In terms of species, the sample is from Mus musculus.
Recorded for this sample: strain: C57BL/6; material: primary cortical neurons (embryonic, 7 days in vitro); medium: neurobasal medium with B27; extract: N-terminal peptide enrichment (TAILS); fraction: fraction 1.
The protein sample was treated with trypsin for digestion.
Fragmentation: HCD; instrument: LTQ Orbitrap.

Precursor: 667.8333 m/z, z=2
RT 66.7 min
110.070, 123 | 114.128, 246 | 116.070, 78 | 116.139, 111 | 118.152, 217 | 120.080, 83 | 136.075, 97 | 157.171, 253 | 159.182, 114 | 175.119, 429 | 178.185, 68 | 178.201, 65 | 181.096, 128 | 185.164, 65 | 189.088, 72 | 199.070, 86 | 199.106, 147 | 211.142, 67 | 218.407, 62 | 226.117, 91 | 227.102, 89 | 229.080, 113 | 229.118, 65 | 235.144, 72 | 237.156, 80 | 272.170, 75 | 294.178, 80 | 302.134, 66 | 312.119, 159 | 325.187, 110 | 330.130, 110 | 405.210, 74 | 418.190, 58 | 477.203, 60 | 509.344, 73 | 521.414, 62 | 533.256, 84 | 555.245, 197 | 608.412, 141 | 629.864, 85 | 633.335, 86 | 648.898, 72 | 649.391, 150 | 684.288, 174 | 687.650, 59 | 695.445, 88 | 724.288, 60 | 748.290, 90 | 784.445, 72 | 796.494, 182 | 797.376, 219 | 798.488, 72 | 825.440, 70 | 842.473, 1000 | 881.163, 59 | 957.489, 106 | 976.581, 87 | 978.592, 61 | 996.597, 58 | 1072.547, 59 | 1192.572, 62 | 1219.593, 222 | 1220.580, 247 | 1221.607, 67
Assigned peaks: y1+ +R 175.119 | y3+ +TE 405.210 | y7+ 842.473 | y10+ +FDD 1219.593 | b1+ +(me2)-S 116.070 | y7-NH3+ 825.440 | a2+ 235.144 | imm F 120.080
Ranked matches:
#1 (me2)-SFDDPIVQTER, probability 90%
Molecular formula: C58H91N15O21
Calculated monoisotopic mass: 1333.6514 Da
Matched intensity: 26%
Cleavages seen: 4 of 10
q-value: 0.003
Source protein: Heat shock 70 kDa protein 4L (Hspa4l, P48722)
Taxon: Mus musculus
Observed mass: 1333.652 Da